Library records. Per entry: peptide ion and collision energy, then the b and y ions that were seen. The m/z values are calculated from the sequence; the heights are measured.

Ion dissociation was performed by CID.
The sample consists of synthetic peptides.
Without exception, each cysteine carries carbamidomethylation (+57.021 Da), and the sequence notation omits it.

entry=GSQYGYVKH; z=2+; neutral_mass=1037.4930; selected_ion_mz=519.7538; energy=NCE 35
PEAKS
(156.077, 48) y1
(273.119, 18) b3
(273.655, 3) y4++
(284.172, 17) y2
(383.240, 19) y3
(436.183, 16) b4
(442.219, 7) b8++
(447.727, 51) y7++
(491.243, 23) y8++
(493.204, 20) b5
(546.303, 14) y4
(603.325, 100) y5
(656.267, 13) b6
(755.336, 47) b7
(766.388, 90) y6
(883.431, 16) b8
(894.447, 5) y7
$$$$

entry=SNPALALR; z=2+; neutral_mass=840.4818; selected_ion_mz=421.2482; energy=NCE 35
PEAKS
(175.119, 14) y1
(202.082, 31) b2
(288.203, 9) y2
(320.711, 100) y6++
(359.240, 14) y3
(370.172, 4) b4
(377.732, 1) y7++
(472.324, 7) y4
(483.256, 6) b5
(543.361, 3) y5
(554.293, 3) b6
(640.414, 68) y6
(667.377, 4) b7
$$$$

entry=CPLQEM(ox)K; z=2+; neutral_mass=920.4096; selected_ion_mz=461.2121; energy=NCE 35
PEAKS
(147.113, 24) y1
(258.091, 39) b2
(276.128, 20) y4++
(294.148, 89) y2
(332.670, 38) y5++
(371.175, 71) b3
(381.197, 65) y6++
(423.191, 71) y3
(499.233, 30) b4
(551.249, 71) y4
(628.276, 85) b5
(664.333, 100) y5
(761.386, 29) y6
(775.311, 62) b6
$$$$

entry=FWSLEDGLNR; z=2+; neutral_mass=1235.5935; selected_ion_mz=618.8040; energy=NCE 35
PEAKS
(175.119, 2) y1
(289.162, 6) y2
(334.155, 36) b2
(402.246, 2) y3
(421.187, 7) b3
(459.267, 12) y4
(534.271, 2) b4
(545.270, 5) y9++
(574.294, 18) y5
(663.314, 4) b5
(703.337, 24) y6
(778.341, 5) b6
(816.421, 16) y7
(903.453, 100) y8
(948.446, 2) b8
(1062.489, 1) b9
(1089.532, 2) y9
$$$$

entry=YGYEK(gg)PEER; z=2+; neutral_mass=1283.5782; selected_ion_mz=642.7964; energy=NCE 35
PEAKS
(221.092, 3) b2
(304.162, 15) y2
(384.155, 8) b3
(386.701, 4) y5++
(433.204, 2) y3
(451.222, 4) y6++
(513.198, 12) b4
(530.257, 100) y4
(532.754, 41) y7++
(561.265, 14) y8++
(755.336, 51) b5
(772.395, 40) y5
(901.437, 23) y6
(981.431, 8) b7
(1064.501, 3) y7
(1110.474, 4) b8
(1121.522, 2) y8
$$$$

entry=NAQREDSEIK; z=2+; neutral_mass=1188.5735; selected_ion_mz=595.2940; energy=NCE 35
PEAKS
(260.197, 30) y2
(389.239, 2) y3
(465.699, 4) b8++
(470.247, 4) b4
(476.271, 45) y4
(502.754, 3) y8++
(522.241, 3) b9++
(538.273, 6) y9++
(599.290, 1) b5
(714.317, 58) b6
(720.341, 3) y6
(801.349, 5) b7
(876.442, 2) y7
(930.391, 100) b8
(1004.501, 2) y8
(1043.475, 46) b9
$$$$

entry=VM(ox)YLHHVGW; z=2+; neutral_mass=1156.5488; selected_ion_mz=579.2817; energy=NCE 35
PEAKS
(205.097, 14) y1
(247.111, 100) b2
(249.627, 4) y4++
(262.119, 11) y2
(330.662, 2) b5++
(361.187, 4) y3
(374.698, 4) y6++
(399.192, 11) b6++
(410.174, 7) b3
(448.726, 11) b7++
(456.230, 14) y7++
(477.237, 32) b8++
(498.246, 20) y4
(523.258, 7) b4
(529.747, 23) y8++
(635.305, 16) y5
(660.317, 9) b5
(748.389, 9) y6
(797.376, 12) b6
(896.445, 11) b7
(911.452, 25) y7
(953.466, 5) b8
$$$$

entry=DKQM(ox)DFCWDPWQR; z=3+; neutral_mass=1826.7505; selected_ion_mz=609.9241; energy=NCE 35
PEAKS
(175.119, 2) y1
(244.129, 22) b2
(245.132, 8) y3++
(260.115, 7) b4++
(293.658, 30) y4++
(303.178, 11) y2
(317.629, 3) b5++
(351.172, 12) y5++
(372.188, 6) b3
(391.163, 8) b6++
(444.212, 21) y6++
(471.178, 27) b7++
(489.257, 11) y3
(519.223, 14) b4
(524.227, 49) y7++
(564.218, 40) b8++
(586.310, 100) y4
(597.761, 22) y8++
(621.731, 27) b9++
(634.250, 47) b5
(655.275, 4) y9++
(670.258, 4) b10++
(701.337, 44) y5
(728.792, 4) y10++
(763.297, 10) b11++
(781.319, 19) b6
(792.822, 8) y11++
(827.327, 19) b12++
(856.869, 2) y12++
(887.416, 36) y6
(941.349, 22) b7
(1047.447, 6) y7
(1127.428, 4) b8
(1242.455, 8) b9
$$$$